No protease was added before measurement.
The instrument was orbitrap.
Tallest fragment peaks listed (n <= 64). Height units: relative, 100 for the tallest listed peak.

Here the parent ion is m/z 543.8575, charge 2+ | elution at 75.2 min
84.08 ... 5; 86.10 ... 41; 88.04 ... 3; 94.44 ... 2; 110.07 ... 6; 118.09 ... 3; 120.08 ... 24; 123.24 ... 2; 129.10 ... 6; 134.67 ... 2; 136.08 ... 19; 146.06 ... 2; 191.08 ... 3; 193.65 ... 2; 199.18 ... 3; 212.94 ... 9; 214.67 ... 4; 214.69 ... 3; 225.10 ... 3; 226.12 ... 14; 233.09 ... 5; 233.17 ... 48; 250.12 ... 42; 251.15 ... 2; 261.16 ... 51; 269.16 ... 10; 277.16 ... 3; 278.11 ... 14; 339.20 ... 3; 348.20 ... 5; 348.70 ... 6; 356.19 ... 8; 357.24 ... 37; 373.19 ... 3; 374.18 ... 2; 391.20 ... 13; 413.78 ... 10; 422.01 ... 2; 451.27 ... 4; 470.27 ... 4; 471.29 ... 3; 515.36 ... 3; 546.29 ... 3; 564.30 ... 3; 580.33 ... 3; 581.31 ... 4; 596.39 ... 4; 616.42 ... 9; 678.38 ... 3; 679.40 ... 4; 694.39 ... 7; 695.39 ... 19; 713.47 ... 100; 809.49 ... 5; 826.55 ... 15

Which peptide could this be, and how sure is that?
FLLPTLRKV
Posterior probability: 99%

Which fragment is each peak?
y1+ (118.09), y4+ (515.36), y5+ (616.42), y6+ (713.47), y6++ (357.24), y7+ (826.55), y7++ (413.78), b2+ (261.16), b4+ (471.29), a2+ (233.17), PTLRK internal (596.39), imm K-NH3 (84.08), imm L/I (86.10), imm F (120.08)